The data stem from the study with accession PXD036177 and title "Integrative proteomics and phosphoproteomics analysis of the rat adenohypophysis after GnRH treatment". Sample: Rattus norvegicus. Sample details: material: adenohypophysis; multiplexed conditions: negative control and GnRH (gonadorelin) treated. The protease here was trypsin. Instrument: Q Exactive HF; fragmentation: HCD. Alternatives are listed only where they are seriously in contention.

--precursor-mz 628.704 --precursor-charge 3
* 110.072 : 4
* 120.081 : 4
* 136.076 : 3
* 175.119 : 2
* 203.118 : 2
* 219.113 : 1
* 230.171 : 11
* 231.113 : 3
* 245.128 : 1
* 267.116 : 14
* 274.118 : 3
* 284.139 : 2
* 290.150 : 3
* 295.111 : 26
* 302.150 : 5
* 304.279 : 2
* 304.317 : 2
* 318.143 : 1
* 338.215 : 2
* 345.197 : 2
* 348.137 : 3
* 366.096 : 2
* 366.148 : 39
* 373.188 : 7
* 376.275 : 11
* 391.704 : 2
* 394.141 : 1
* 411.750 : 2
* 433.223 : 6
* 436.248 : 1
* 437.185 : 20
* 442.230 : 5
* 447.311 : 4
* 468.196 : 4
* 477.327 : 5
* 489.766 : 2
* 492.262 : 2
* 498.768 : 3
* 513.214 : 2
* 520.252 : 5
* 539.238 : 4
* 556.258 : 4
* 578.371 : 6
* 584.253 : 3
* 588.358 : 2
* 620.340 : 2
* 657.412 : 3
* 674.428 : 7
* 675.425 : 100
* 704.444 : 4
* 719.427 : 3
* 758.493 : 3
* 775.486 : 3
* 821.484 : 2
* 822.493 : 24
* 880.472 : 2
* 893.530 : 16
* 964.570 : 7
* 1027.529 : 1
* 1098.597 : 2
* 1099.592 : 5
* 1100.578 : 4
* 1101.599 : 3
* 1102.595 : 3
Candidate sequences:
1. [TMT6plex]-GQHTETLLAGSLAK[TMT6plex]	90%
Calculated monoisotopic mass: 1883.0882 Da; Bonds covered: 7 of 13; From protein: General transcription factor IIH subunit 3 (Gtf2h3, Q561R7); Location: 127-140; Organism: Rattus norvegicus; Observed mass: 1883.090 Da; Residues whose order the peaks leave open: G1-E5, G10-L12
Identified fragments: immonium H (110.07) | cleaved tag (230.17) | y1 (376.28) | b5++ (391.70) | b6-H2O++ (433.22) | b6++ (442.23) | y2 (447.31) | b7-H2O++ (489.77) | b7++ (498.77) | y5 (704.44) | y6 (775.49)